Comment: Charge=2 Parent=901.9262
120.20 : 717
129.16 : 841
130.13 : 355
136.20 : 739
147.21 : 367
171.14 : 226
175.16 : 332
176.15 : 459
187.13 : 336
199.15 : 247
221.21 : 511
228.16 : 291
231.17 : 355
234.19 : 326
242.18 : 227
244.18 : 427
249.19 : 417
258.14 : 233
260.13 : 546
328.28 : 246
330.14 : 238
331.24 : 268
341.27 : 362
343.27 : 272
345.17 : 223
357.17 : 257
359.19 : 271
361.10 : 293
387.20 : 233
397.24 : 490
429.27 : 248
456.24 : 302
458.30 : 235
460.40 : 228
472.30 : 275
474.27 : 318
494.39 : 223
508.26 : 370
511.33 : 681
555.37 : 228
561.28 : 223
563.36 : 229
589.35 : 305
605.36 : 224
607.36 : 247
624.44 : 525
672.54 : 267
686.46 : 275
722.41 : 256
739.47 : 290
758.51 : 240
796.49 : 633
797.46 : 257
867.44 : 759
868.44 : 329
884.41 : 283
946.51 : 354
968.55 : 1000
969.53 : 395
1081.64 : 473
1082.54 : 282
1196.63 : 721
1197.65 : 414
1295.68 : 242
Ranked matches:
1. FTSGDVDLTAGDINYSK	very strong
Mods: none
Elemental formula: C78H119N19O30
Calculated mass: 1801.8370 Da
Mass error: +0.5 ppm
Share of listed intensity explained: 53%
Backbone bonds with an ion: 13 of 16
From protein: Aminopeptidase (A0A913YH94)
Protein's organism: Exaiptasia diaphana
Observed mass: 1801.838 Da
Labelled peaks:
y1-H2O 129.16
immonium Y 136.20
y1 147.21
a2 221.21
b2-H2O 231.17
y2 234.19
b2 249.19
y3 397.24
y4-NH3 494.39
b5 508.26
y4 511.33
b6-H2O 589.35
b6 607.36
y5 624.44
b7 722.41
y6 739.47
y7 796.49
y7 13C 797.46
y8 867.44
y8 13C 868.44
y9 968.55
y9 13C 969.53
y10 1081.64
y10 13C 1082.54
y11 1196.63
y11 13C 1197.65
y12 1295.68

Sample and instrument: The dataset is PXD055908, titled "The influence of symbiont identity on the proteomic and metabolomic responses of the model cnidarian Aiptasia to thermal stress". The specimen is from Exaiptasia diaphana. Sample conditions: material: host tissue fraction (symbionts removed). Digestion of the proteins employed trypsin. Spectra from Orbitrap Fusion Lumos, fragmentation method HCD. Low-resolution MS/MS; allow 0.5 m/z on fragment masses.